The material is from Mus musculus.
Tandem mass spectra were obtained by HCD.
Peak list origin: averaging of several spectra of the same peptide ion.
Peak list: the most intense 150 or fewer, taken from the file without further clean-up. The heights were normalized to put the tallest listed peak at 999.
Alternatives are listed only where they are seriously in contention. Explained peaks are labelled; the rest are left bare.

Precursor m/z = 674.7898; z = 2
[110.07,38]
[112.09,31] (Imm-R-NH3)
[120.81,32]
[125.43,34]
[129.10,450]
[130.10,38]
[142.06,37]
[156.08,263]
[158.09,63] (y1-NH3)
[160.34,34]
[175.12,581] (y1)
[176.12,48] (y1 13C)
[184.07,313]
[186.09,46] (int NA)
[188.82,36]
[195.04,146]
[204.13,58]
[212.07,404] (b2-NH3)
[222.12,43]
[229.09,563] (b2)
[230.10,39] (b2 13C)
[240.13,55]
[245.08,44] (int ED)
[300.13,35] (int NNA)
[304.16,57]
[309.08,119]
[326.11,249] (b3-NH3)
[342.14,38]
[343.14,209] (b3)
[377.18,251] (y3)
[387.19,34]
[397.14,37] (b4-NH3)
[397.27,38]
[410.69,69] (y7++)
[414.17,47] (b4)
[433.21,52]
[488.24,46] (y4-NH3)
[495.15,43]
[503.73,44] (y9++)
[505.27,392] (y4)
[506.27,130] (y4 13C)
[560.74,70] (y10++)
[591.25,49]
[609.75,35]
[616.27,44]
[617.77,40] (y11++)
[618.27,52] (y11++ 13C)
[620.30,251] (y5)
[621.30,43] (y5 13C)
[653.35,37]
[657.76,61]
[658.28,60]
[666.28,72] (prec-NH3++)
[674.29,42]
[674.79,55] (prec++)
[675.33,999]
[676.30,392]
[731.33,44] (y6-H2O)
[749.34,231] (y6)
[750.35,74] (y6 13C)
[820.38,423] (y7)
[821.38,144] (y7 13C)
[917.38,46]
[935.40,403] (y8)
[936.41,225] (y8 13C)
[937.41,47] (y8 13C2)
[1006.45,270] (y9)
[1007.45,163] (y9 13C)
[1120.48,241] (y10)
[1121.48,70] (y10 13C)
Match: NNNADAEDKSDR
Probability: 0.99
Other candidates: none in contention
Mods: none
Molecular formula: C50H81N19O25
Calculated monoisotopic mass: 1347.5651 Da
Matched intensity: 63%
Source protein: Polyglutamine-binding protein 1 (Pqbp1, Q91VJ5)
Location: 94-105
Taxon: Mus musculus
Residues whose order the peaks leave open: S10-D11